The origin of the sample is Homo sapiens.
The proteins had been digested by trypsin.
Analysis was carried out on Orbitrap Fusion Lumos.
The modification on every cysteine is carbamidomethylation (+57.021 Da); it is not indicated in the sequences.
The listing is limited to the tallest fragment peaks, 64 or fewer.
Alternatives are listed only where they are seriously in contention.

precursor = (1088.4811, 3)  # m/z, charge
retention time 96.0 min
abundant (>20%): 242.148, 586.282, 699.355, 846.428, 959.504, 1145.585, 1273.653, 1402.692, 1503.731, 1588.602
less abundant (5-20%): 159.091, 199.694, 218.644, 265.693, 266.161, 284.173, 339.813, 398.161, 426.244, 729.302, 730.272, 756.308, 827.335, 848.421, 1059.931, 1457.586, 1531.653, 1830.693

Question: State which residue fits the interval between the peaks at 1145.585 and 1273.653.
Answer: They sit 128.068 apart, and that matches glutamine (Q) (residue mass 128.059).

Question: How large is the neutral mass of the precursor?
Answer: 3262.421 Da = 3 × (m/z − 1.00728).

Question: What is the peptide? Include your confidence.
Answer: LQSECHPDTCTQMTATEQWIFLCAAHK
Confidence in the match: 99%
Lower-ranked matches: -

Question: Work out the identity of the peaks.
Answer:
159.091: imm. W
242.148: b2
266.161: y2-H2O
284.173: y2
426.244: y4
586.282: y5
699.355: y6
729.302: b12(2+)
846.428: y7
959.504: y8
1059.931: b18(2+)
1145.585: y9
1273.653: y10
1402.692: y11
1457.586: b12
1503.731: y12
1588.602: b13

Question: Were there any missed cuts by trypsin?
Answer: No missed sites.

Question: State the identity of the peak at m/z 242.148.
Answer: Peak at m/z 242.148, assigned b2: the first 2 residues (LQ), charge 1+.